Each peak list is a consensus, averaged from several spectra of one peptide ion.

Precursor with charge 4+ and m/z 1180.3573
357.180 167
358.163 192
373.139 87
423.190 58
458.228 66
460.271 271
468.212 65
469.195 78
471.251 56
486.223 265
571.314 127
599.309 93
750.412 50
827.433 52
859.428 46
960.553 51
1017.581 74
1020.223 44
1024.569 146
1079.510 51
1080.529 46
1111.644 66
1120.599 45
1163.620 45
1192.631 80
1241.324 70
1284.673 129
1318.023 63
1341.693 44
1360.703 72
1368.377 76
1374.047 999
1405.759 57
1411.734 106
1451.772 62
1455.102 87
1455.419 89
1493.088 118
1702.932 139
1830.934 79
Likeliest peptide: LQDELPATEFSMWIRPLQAELSDNTLALYAPNRFVLDWVR (possible, 60%)
Peak identities:
* 357.180 = b3
* 358.163 = int DEL
* 373.139 = int QDE
* 458.228 = a4
* 460.271 = y3
* 468.212 = b4-18
* 469.195 = b4-17
* 486.223 = b4
* 571.314 = a5
* 599.309 = b5
* 1024.569 = y17^2
* 1241.324 = y31^3
* 1318.023 = y33^3
* 1341.693 = y34^3
* 1374.047 = y35^3
* 1411.734 = y36^3
* 1493.088 = y38^3
* 1702.932 = y14-17

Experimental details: The sample is from Escherichia coli. Precursors were fragmented using HCD.